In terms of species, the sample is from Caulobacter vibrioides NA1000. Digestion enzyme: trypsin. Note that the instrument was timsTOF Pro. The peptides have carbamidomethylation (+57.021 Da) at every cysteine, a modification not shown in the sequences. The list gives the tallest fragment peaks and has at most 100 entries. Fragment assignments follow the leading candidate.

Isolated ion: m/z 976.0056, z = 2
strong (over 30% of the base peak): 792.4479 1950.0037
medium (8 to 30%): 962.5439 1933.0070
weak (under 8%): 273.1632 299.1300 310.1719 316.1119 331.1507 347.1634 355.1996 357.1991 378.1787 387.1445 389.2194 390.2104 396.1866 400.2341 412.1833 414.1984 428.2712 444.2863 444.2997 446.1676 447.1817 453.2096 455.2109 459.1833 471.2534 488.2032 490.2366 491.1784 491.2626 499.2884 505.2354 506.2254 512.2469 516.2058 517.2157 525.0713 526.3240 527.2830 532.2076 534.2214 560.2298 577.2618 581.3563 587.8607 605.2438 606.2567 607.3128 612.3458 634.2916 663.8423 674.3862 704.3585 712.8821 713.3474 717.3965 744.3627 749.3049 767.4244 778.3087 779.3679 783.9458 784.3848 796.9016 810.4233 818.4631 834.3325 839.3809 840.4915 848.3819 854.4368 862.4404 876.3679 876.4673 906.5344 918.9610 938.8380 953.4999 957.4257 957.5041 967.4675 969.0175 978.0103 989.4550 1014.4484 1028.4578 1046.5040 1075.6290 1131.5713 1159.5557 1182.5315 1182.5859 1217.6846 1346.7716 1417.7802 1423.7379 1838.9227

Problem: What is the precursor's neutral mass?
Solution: 1949.997 Da; that is (m/z − 1.00728) times 2.

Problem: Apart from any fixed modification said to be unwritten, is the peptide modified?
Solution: No reportable modification.

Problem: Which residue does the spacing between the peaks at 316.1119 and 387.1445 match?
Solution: Spacing 71.0326 -> alanine (A), residue mass 71.0371.

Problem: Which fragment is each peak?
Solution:
ion	m/z
b3	316.11
b4	387.14
y4	444.29
b5-H2O	516.21
b5	534.22
a6	577.26
y5	581.36
y11++	587.86
b6	605.24
y7	792.45
y16++	818.46
b9	876.37
y9	962.54
p-NH3++	967.47
b10	989.46
b11-H2O	1028.46
y10	1075.63
b12	1159.56
y13	1346.77
y14	1417.78

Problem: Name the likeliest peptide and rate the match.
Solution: {"AEDAFAGDVIGIPNHGVLR": "firm"}

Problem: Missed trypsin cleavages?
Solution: Missed cleavages: none.

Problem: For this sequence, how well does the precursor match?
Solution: Compared with the calculated m/z (976.0052), the error amounts to +0.4 ppm.

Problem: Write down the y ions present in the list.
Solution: y4, y5, y7, y9, y10, y11, y13, y14 and y16.